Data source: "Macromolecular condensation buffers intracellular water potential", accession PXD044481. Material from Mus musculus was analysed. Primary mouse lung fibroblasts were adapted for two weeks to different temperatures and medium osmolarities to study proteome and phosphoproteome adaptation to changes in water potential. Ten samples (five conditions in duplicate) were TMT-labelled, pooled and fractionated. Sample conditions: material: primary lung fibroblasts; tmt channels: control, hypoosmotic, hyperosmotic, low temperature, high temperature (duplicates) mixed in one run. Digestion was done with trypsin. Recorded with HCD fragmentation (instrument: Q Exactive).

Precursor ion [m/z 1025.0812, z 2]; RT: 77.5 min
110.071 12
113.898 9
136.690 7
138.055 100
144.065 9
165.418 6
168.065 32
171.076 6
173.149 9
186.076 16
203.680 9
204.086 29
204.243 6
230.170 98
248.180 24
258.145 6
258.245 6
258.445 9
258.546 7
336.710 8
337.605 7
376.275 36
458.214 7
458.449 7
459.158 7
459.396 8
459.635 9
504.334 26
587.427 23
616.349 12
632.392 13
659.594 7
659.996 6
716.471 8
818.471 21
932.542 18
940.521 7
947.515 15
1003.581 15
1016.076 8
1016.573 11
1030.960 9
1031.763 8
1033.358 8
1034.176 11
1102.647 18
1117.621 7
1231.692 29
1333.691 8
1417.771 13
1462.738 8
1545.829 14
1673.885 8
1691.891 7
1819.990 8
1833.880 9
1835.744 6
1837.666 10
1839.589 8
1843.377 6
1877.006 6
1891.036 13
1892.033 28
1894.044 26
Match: (tmt)-K(tmt)ESEAVEWQQK(tmt)
Match confidence: very strong
PTMs: a TMT 6/10/11-plex tag on the N-terminus, a TMT 6/10/11-plex tag on K1 and a TMT 6/10/11-plex tag on K11
Formula: C83[13C]12H152N19[15N]3O27
Calculated monoisotopic mass: 2048.1511 Da
Cleavages seen: 9 of 10
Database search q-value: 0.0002
Species: Mus musculus
Precursor neutral mass: 2048.148 Da
Order not shown by the fragments: S3-E4
Peaks accounted for:
110.071 12 unassigned
113.898 9 unassigned
136.690 7 unassigned
138.055 100 unassigned
144.065 9 unassigned
165.418 6 unassigned
168.065 32 unassigned
171.076 6 unassigned
173.149 9 unassigned
186.076 16 unassigned
203.680 9 unassigned
204.086 29 unassigned
204.243 6 unassigned
230.170 98 cleaved tag
248.180 24 unassigned
258.145 6 unassigned
258.245 6 unassigned
258.445 9 unassigned
258.546 7 unassigned
336.710 8 unassigned
337.605 7 unassigned
376.275 36 y1
458.214 7 unassigned
458.449 7 unassigned
459.158 7 unassigned
459.396 8 unassigned
459.635 9 unassigned
504.334 26 y2
587.427 23 b1
616.349 12 b7++
632.392 13 y3
659.594 7 unassigned
659.996 6 unassigned
716.471 8 b2
818.471 21 y4
932.542 18 b4
940.521 7 unassigned
947.515 15 y5
1003.581 15 b5
1016.076 8 p-H2O++
1016.573 11 p-NH3++
1030.960 9 unassigned
1031.763 8 unassigned
1033.358 8 unassigned
1034.176 11 unassigned
1102.647 18 b6
1117.621 7 y7
1231.692 29 b7
1333.691 8 y9
1417.771 13 b8
1462.738 8 y10
1545.829 14 b9
1673.885 8 b10
1691.891 7 unassigned
1819.990 8 unassigned
1833.880 9 unassigned
1835.744 6 unassigned
1837.666 10 unassigned
1839.589 8 unassigned
1843.377 6 unassigned
1877.006 6 unassigned
1891.036 13 unassigned
1892.033 28 unassigned
1894.044 26 unassigned